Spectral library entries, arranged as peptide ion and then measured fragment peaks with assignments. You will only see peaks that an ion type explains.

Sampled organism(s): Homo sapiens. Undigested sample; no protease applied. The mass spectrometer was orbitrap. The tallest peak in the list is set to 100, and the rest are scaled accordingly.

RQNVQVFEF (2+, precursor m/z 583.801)
120.081;100% [imm F]
166.086;31% [y1]
219.149;5% [int(VF-CO)]
247.144;5% [int(VF)]
249.643;5% [b4++]
277.119;38% [y2-H2O]
313.672;5% [b5++]
399.210;15% [b3]
470.282;8% [a4]
498.278;16% [b4]
598.342;17% [a5]
609.310;6% [b5-NH3]
626.336;54% [b5]
697.410;77% [a6]
708.382;3% [b6-NH3]
725.405;46% [b6]
844.479;40% [a7]
855.448;3% [b7-NH3]
872.476;14% [b7]
973.520;22% [a8]
1001.516;8% [b8]
Certainty: 99%